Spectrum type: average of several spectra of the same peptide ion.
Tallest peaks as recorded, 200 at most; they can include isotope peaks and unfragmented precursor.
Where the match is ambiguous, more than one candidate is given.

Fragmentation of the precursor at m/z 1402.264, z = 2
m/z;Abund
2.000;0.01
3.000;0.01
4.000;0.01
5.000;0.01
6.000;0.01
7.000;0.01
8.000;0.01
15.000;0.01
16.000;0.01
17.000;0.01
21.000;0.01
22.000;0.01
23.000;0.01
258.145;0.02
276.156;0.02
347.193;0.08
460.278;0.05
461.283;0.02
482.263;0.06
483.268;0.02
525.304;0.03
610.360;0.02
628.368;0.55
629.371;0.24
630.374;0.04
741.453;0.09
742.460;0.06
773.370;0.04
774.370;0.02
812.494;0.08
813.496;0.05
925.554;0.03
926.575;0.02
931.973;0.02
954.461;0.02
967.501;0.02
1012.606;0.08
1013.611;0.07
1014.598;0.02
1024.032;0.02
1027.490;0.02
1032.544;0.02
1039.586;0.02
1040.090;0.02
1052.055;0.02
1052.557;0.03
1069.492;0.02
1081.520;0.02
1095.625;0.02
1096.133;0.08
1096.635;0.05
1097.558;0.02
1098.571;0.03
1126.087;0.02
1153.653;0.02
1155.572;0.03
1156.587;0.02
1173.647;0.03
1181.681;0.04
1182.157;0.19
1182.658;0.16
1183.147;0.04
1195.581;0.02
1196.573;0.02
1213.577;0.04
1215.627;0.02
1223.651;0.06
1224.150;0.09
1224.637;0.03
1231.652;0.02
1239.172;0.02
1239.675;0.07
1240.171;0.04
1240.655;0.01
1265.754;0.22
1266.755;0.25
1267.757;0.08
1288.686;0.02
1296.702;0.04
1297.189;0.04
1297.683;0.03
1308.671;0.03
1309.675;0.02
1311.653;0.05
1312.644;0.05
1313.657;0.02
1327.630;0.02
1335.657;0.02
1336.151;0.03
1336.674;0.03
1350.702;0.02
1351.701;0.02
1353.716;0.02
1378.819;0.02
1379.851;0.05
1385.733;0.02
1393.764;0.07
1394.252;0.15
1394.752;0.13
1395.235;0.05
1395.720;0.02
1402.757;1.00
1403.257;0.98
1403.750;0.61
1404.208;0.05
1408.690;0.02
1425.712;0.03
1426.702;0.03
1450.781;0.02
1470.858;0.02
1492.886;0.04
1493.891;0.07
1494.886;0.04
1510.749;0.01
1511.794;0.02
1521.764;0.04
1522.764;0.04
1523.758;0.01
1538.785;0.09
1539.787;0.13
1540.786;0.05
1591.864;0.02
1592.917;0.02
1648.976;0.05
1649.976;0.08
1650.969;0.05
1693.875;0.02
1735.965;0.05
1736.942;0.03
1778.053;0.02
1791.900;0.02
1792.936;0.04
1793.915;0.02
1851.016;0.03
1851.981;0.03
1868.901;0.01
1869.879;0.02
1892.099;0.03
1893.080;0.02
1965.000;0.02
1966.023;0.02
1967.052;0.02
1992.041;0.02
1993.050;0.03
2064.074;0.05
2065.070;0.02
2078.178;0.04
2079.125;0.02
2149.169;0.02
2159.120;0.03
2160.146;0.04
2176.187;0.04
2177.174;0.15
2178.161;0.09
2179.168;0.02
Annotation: 258.145 (y2-H2O) | 276.156 (y2) | 347.193 (y3) | 460.278 (y4) | 461.283 (y4 iso1) | 482.263 (internal PALAE) | 483.268 (internal PALAE iso1) | 525.304 (internal PGVSIA) | 610.360 (y6-H2O) | 628.368 (y6) | 629.371 (y6 iso1) | 630.374 (y6 iso2) | 741.453 (y7) | 742.460 (y7 iso1) | 812.494 (y8) | 813.496 (y8 iso1) | 1012.606 (y10) | 1013.611 (y10 iso1) | 1014.598 (y10 iso2) | 1027.490 (b10) | 1039.586 (y21++) | 1040.090 (y21++ iso1) | 1096.133 (y22++) | 1096.635 (y22++ iso1) | 1153.653 (y23++) | 1155.572 (b11) | 1156.587 (b11 iso1) | 1173.647 (y24-NH3++) | 1182.157 (y24++) | 1182.658 (y24++ iso1) | 1183.147 (y24++ iso2) | 1195.581 (b12-NH3) | 1196.573 (b12-NH3 iso1) | 1239.172 (y25++) | 1265.754 (y13) | 1266.755 (y13 iso1) | 1267.757 (y13 iso2) | 1311.653 (b13) | 1312.644 (b13 iso1) | 1313.657 (b13 iso2) | 1378.819 (y14) | 1393.764 (precursor-NH3++) | 1394.252 (precursor-NH3++ iso1) | 1394.752 (precursor-NH3++ iso2) | 1395.235 (precursor-NH3++ iso3) | 1408.690 (b14-NH3) | 1425.712 (b14) | 1426.702 (b14 iso1) | 1492.886 (y15) | 1493.891 (y15 iso1) | 1494.886 (y15 iso2) | 1521.764 (b15-NH3) | 1522.764 (b15-NH3 iso1) | 1523.758 (b15-NH3 iso2) | 1538.785 (b15) | 1539.787 (b15 iso1) | 1540.786 (b15 iso2) | 1648.976 (y17) | 1649.976 (y17 iso1) | 1650.969 (y17 iso2) | 1791.900 (b18) | 1892.099 (y19) | 1893.080 (y19 iso1) | 1992.041 (b20) | 1993.050 (b20 iso1) | 2078.178 (y21) | 2159.120 (b22-NH3) | 2160.146 (b22-NH3 iso1) | 2176.187 (b22)
Candidates:
1) VLNNGDLGEN[Deamidated]KGVNLPGVSIALPALAEK, 95%
Matched intensity: 49% | Bond coverage: 18 of 27 | Protein's organism: Escherichia coli | Residues whose order the peaks leave open: V1-N3, G8-E9, G12-V13, P16-V18, S19-I20, P23-A24, E27-K28

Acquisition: Organism of origin: Escherichia coli. Precursors were fragmented using HCD.